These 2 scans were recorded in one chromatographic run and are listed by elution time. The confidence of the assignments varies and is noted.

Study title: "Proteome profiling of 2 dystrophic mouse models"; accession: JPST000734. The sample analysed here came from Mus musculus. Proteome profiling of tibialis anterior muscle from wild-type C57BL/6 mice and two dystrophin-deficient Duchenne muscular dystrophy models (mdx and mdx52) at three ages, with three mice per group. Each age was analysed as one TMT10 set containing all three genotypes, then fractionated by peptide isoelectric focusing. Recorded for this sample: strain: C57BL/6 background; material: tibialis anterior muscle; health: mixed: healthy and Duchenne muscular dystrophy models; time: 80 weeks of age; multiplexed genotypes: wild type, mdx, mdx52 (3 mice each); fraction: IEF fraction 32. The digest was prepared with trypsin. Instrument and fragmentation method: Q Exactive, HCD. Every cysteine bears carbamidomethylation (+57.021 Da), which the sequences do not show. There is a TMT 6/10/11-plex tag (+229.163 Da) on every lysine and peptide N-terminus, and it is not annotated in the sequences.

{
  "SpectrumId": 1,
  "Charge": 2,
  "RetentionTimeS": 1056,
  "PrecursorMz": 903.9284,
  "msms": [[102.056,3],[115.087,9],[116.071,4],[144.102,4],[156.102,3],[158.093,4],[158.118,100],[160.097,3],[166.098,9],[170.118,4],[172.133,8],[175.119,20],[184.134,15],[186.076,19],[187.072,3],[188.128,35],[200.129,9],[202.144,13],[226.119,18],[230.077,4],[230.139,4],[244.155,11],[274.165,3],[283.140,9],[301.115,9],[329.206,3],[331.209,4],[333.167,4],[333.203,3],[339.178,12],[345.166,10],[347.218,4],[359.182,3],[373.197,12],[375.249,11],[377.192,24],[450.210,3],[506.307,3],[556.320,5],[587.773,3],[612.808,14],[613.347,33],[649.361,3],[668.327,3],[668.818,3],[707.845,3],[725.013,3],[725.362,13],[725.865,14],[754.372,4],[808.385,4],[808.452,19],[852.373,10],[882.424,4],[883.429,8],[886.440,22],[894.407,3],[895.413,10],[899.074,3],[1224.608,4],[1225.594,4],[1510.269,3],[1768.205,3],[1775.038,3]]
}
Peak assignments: no assignments
Proposed sequence: not identified

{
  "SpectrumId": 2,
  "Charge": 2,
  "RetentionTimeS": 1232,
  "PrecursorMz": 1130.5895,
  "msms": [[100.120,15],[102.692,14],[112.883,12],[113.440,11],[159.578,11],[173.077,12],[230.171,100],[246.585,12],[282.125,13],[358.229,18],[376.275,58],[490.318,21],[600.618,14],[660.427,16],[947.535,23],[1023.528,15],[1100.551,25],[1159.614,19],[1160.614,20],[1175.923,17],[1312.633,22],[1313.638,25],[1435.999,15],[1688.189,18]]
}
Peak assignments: no assignments
Proposed sequence: none found